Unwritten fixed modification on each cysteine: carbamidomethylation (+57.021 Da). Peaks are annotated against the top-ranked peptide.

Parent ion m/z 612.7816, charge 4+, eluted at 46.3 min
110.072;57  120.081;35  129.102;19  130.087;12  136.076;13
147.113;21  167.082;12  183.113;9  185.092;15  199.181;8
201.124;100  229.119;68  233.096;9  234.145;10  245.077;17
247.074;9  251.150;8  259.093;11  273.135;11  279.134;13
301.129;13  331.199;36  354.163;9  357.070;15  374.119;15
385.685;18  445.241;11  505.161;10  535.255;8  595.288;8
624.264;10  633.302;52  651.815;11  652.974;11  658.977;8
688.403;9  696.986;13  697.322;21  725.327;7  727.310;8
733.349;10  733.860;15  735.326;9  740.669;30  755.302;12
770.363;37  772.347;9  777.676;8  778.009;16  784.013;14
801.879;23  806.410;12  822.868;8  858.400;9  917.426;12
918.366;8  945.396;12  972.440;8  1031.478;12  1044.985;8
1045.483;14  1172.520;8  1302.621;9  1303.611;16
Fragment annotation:
  147.113 y1
  234.145 y2
  331.199 y3
  445.241 y4
  633.302 y6
  770.363 y7
  385.685 y7++
  917.426 y8
  1031.478 y9
  1302.621 y12
  651.815 y12++
  733.349 y13++
  801.879 y14++
  1044.985 y18++
  696.986 y18+++
  740.669 y19+++
  229.119 b2
  129.102 y1-H2O
  130.087 y1-NH3
  201.124 a2
  167.082 internal PS-H2O
  185.092 internal PS
  245.077 internal DE
  247.074 internal MD
  251.150 internal LH
  259.093 internal EE
  273.135 internal HY-CO
  301.129 internal HY
  374.119 internal DEE
  505.161 internal EMDE
  110.072 H immonium
  120.081 F immonium
  136.076 Y immonium
  697.322 y18+++ M+1
  1045.483 y18++ M+1
ID: VEMDEELHYASLNFHGMNPSK
Confidence: very strong, 99%
Elemental formula: C106H158N28O35S2
Calculated monoisotopic mass: 2447.0886 Da
Precursor error: +3.6 ppm
Explained intensity: 72%
Cleavages seen: 13 of 20
From protein: Myeloid cell surface antigen CD33 (CD33, P20138)
Protein positions: 332-352

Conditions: Organism of origin: Homo sapiens. Fragmentation was done with HCD.